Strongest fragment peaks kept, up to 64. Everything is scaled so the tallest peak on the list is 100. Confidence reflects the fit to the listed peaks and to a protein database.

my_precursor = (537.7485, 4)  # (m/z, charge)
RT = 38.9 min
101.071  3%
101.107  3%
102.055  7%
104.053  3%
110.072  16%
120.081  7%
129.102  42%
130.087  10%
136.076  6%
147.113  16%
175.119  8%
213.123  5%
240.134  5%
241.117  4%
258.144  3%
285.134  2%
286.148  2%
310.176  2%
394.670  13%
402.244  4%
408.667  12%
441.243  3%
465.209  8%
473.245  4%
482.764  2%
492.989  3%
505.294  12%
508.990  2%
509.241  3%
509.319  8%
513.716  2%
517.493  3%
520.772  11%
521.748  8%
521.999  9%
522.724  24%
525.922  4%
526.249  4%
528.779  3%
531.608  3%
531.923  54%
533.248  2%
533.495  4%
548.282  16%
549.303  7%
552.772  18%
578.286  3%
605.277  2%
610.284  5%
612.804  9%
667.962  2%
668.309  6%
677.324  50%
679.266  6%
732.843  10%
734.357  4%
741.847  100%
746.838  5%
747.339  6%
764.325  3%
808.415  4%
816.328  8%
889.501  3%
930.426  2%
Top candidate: DERYDHLDPAEM(ox)ERVEK
Match confidence: strong
Mods: oxidation on M12
Calculated monoisotopic mass: 2146.9589 Da
Precursor error: +2.8 ppm
Matched intensity: 38%
Bonds covered: 6 of 16
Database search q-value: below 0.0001
Protein match: Heat shock 70 kDa protein 4L (Hspa4l, P48722)
Residues: 723-739
Measured neutral mass: 2146.965 Da
Order not shown by the fragments: E2-D5, P9-E16
Annotation: 147.113 = y_1, 552.772 = y_9²⁺, 610.284 = y_10²⁺, 508.990 = y_16⁴⁺, 679.266 = b_5, 816.328 = b_6, 408.667 = b_6²⁺, 465.209 = b_7²⁺, 522.724 = b_8²⁺, 667.962 = b_16³⁺, 129.102 = y_1-H2O, 130.087 = y_1-NH3, 258.144 = y_2-H2O, 520.772 = y_9-CH4SO²⁺, 578.286 = y_10-CH4SO²⁺, 513.716 = b_8-H2O²⁺, 521.748 = parent-CH4SO⁴⁺, 533.248 = parent-H2O⁴⁺, 533.495 = parent-NH3⁴⁺, 101.107 = imm K, 102.055 = imm E, 104.053 = imm M, 110.072 = imm H, 136.076 = imm Y, 509.241 = y_16⁴⁺ iso1, 521.999 = parent-CH4SO⁴⁺ iso1

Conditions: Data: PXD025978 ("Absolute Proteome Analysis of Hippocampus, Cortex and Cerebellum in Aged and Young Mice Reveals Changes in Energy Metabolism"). Derived from Mus musculus. Experimental condition: strain: C57BL/10J; extract: SDS lysate, MED FASP LysC and trypsin digest. enzyme=trypsin. The mass spectrometer used was Q Exactive HF, with HCD as the fragmentation method.